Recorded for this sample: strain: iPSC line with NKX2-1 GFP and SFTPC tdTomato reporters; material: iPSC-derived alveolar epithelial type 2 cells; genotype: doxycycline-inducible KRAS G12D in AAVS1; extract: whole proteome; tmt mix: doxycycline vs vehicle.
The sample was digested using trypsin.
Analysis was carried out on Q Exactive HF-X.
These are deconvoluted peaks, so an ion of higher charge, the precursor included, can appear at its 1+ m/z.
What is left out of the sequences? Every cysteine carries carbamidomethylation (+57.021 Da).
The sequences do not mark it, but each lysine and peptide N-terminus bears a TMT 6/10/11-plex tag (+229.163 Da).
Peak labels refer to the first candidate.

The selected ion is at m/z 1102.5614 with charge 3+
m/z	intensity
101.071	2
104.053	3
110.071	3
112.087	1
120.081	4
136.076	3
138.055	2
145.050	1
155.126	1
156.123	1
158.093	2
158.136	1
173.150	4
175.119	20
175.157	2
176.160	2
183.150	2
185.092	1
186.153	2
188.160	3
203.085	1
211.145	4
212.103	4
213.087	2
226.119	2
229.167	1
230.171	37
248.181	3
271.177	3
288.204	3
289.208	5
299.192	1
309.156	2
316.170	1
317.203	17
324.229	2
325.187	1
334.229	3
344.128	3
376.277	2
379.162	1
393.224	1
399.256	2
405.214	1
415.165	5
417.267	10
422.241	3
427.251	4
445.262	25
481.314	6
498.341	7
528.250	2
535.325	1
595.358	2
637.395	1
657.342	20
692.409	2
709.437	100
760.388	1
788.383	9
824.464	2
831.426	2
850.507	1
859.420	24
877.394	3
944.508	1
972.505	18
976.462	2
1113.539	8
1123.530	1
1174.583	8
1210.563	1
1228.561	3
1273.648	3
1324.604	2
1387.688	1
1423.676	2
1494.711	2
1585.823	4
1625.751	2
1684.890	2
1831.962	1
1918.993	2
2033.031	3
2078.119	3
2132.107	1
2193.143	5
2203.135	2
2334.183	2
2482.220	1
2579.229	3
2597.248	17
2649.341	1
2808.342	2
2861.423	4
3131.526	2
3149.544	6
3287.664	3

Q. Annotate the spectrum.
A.
ion	m/z
y6	709.437
cleaved tag	230.171
b2	445.262
b6	859.420
y1	175.119
b4	657.342
b7	972.505
b1	317.203
b19	2597.248
a2	417.267
b5	788.383
b9	1174.583
y9	1113.539
y4	498.341
y4-17	481.314
b16	2193.143
a1	289.208
internal-PDMA	415.165
internal-PN	212.103
y11	1585.823
internal-PL	211.145
b2-18	427.251
y23	2861.423
Imm-F	120.081
b10	1273.648
y10	1228.561
internal-PDM	344.128
Imm-M	104.053
y15	2033.031
b15	2078.119
internal-PNPL	422.241
y2	288.204
y2-17	271.177
b19-18	2579.229
internal-PD	213.087
y12	1684.890
y6-17	692.409
y5-17	595.358
y17	2203.135
internal-PL-28	183.150
b21	2808.342
y14	1918.993
y7	824.464
a6	831.426
internal-QP	226.119
internal-PNP	309.156
internal-PLI	324.229
y18	2334.183
y1-17	158.093
Imm-Q	101.071
internal-PDMAI	528.250
internal-MAI	316.170
y16	2132.107
internal-MA	203.085
b11	1387.688
a7	944.508
b18	2482.220
y21	2649.341
y10-18	1210.563
y13	1831.962
Imm-R-17	112.087
internal-PNPLI	535.325
internal-NPL	325.187
a5	760.388
internal-PD-28	185.092

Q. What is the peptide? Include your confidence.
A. SQPDMAIMAVNSFVKDCEDPNPLIR
Estimated confidence: confident

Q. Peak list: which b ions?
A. b1, b2, b4, b5, b6, b7, b9, b10, b11, b15, b16, b18, b19 and b21.